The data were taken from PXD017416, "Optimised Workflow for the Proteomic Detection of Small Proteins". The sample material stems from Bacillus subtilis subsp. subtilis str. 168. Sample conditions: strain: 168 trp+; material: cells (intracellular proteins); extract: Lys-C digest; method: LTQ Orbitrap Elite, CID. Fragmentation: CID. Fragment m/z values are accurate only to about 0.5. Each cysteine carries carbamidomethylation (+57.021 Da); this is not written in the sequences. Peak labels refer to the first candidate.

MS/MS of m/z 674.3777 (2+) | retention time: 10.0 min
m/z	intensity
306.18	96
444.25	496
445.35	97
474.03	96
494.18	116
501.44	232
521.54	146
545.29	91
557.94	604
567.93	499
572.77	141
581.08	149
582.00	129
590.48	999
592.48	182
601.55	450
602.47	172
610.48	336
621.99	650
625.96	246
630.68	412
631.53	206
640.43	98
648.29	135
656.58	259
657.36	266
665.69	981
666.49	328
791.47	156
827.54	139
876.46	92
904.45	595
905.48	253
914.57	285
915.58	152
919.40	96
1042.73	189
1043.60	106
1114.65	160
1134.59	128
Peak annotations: 590.48 is y10(2+); 665.69 is prec-18(2+); 557.94 is b10(2+); 904.45 is b8; 444.25 is y4; 601.55 is b11(2+); 914.57 is y8; 905.48 is b8+i; 625.96 is y11(2+); 501.44 is b9(2+); 1042.73 is y9; 1114.65 is b10; 791.47 is b7; 915.58 is y8+i; 827.54 is y7; 1043.60 is y9+i; 445.35 is y4+i; 306.18 is b3; 876.46 is a8
Top candidate: PAHQSNRLPLSK [99%]
Modified residues: none
Molecular formula: C58H98N20O17
Explained intensity: 58%
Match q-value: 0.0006
Protein: Putative NAD(P)H nitroreductase YodC (yodC, P81102)
Residues: 186-197
Precursor neutral mass: 1346.741 Da
Residues the ladder does not order: N6-R7